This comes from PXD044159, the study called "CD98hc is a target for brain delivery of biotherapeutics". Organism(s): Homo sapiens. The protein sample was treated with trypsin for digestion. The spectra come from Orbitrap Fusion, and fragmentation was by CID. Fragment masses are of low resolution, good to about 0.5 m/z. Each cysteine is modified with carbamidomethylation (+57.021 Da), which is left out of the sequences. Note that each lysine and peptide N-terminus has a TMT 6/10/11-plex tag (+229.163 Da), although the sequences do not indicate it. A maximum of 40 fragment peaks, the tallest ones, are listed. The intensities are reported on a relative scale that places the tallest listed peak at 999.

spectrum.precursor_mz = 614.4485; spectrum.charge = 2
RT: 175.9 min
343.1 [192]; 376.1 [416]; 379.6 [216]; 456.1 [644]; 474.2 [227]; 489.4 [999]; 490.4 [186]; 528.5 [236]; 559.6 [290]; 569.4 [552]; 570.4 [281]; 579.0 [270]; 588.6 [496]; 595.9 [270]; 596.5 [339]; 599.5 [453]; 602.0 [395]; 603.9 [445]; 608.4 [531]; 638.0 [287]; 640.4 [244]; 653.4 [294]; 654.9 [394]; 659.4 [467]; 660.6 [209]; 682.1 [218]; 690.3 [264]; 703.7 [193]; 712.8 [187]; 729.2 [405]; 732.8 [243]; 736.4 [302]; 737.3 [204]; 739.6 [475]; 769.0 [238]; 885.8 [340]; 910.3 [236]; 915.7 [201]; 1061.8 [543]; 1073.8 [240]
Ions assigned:
y1 +K 376.1
y2 +L 489.4
y3 +V 588.6
y4 +A 659.4
y6 +LI 885.8
b1 +I 343.1
b2 +L 456.1
b3 +I 569.4
b4 +A 640.4
b5 +V 739.6
y2 13C 490.4
y4 13C 660.6
Peptide call: ILIAVLK (45%) or LLLAVLK (45%)
I/L variants: identical fragment masses.
Neutral mass: 1226.882 Da